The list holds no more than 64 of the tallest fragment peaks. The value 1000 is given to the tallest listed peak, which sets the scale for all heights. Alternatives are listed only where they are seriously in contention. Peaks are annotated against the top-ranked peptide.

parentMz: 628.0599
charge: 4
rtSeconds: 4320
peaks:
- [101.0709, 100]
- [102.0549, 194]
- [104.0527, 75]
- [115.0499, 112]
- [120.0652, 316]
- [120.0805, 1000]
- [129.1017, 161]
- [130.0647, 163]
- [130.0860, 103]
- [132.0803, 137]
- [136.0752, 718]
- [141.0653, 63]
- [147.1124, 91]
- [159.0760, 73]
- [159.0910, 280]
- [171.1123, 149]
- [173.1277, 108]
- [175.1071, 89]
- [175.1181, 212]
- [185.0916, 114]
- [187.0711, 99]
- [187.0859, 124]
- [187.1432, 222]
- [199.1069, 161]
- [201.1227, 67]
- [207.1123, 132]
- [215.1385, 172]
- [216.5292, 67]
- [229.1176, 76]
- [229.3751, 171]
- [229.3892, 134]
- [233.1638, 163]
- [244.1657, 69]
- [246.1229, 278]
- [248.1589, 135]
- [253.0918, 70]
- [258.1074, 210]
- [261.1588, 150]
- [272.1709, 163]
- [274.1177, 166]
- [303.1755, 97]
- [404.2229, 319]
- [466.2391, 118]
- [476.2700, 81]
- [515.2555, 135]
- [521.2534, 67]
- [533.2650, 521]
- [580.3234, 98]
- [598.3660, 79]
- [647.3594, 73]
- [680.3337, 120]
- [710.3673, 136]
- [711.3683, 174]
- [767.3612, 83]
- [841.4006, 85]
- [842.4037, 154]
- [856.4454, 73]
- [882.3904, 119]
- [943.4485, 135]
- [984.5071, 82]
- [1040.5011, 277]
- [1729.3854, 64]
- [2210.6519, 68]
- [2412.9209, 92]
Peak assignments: 175.1181 [y1+ +R]; 303.1755 [y2+ +Q]; 404.2229 [y3+ +T]; 533.2650 [y4+ +E]; 680.3337 [y5+ +F]; 767.3612 [y6+ +S]; 882.3904 [y7+ +D]; 261.1588 [b2+ +LF]; 515.2555 [y4-H2O+]; 233.1638 [a2+]; 101.0709 [immonium Q]; 102.0549 [immonium E]; 120.0805 [immonium F]
Candidate peptides:
* LFLDHDKTLQTDSIDSFETQR (high)
Chemical formula: C109H169N29O39
Calculated mass: 2508.2132 Da
Mass error: -1.1 ppm
Matched intensity: 31%
Cleavages seen: 8 of 20
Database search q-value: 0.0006
Precursor neutral mass: 2508.210 Da

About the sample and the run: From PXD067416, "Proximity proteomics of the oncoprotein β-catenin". Species sampled: Homo sapiens. Experimental condition: strain: HEK293T; material: cells, streptavidin pull-down of biotinylated proteins; treatment: biotin; dose: 500 µM biotin; time: 0.5 h biotin labelling; medium: DMEM with 10% fetal bovine serum. Peptides were generated by digestion with trypsin. Spectra were acquired by HCD fragmentation; the instrument was LTQ Orbitrap Velos.